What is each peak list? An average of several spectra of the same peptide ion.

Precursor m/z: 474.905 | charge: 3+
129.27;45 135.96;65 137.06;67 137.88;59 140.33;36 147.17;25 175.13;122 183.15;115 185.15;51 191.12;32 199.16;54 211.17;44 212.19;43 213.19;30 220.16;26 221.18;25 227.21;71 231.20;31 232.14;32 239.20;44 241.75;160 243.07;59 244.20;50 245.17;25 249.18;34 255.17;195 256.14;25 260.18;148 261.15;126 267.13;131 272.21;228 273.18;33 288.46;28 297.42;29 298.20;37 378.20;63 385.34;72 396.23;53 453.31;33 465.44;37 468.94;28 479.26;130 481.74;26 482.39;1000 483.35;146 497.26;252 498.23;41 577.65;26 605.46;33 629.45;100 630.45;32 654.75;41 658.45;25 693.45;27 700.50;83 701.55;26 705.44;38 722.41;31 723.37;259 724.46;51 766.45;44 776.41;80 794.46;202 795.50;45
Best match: HEETPEAFPLPR (prob. 99%)
Modified residues: none
Chemical formula: C64H95N17O20
Backbone bonds with an ion: 9 of 11
Order not fixed by the main ion series: H1-E2, P5-E6
Fragment annotation:
m/z 482.39: y4
m/z 723.37: b6
m/z 497.26: b4
m/z 272.21: y2
m/z 794.46: b7
m/z 255.17: y2-NH3
m/z 241.75: y4^2+
m/z 483.35: y4 isotope
m/z 267.13: b2
m/z 479.26: b4-H2O
m/z 175.13: y1
m/z 629.45: y5
m/z 700.50: y6
m/z 776.41: b7-H2O
m/z 385.34: y3
m/z 378.20: b3-H2O
m/z 396.23: b3
m/z 724.46: b6 isotope
m/z 795.50: b7 isotope
m/z 239.20: a2
m/z 498.23: b4 isotope
m/z 630.45: y5 isotope
m/z 701.55: y6 isotope

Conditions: The specimen is from Zea mays. Fragmentation | HCD. Fragment masses are of low resolution, good to about 0.5 m/z.